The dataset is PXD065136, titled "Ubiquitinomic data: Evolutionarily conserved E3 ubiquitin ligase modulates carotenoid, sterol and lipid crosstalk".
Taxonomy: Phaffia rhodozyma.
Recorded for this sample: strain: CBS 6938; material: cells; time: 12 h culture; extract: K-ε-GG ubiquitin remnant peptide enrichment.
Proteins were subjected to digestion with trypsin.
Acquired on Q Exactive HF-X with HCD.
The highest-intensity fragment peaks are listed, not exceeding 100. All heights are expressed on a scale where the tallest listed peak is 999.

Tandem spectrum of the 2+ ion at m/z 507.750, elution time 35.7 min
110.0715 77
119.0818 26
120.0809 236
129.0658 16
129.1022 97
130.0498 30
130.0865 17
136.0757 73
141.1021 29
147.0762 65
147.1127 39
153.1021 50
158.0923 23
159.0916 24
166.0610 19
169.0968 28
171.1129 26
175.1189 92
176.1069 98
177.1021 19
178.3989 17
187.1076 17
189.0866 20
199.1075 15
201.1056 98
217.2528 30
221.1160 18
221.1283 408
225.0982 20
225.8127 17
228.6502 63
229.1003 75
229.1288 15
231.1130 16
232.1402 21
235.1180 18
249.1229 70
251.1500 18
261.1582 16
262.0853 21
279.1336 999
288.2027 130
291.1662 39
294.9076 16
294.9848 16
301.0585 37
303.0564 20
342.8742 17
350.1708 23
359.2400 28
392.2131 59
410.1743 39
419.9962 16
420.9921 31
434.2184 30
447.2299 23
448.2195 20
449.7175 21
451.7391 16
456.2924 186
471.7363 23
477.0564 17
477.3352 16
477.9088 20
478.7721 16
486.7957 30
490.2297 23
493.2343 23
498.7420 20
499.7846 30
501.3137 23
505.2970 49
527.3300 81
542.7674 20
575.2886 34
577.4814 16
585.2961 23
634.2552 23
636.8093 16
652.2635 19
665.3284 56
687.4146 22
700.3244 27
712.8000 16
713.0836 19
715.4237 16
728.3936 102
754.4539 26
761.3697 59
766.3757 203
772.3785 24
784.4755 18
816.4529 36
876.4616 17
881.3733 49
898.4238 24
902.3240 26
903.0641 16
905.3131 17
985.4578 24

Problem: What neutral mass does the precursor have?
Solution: That works out to 1013.485 Da: (m/z − 1.00728) × 2.

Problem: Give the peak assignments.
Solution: 221.1283 a2, 120.0809 imm. F, 766.3757 y7, 129.1022 y1-18, 249.1229 b2, 392.2131 y4, 665.3284 y6, 505.2970 y5, 291.1662 y3, 147.1127 y1, 350.1708 b3, 498.7420 precursor-18^2+, 448.2195 y8-18^2+, 130.0865 y1-17, 231.1130 b2-18

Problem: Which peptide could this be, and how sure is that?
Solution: TFTC(cam)LTGSK - firm

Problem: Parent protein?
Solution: Glucosidase 2 subunit beta (A0A0F7SVF7), residues 47 to 55.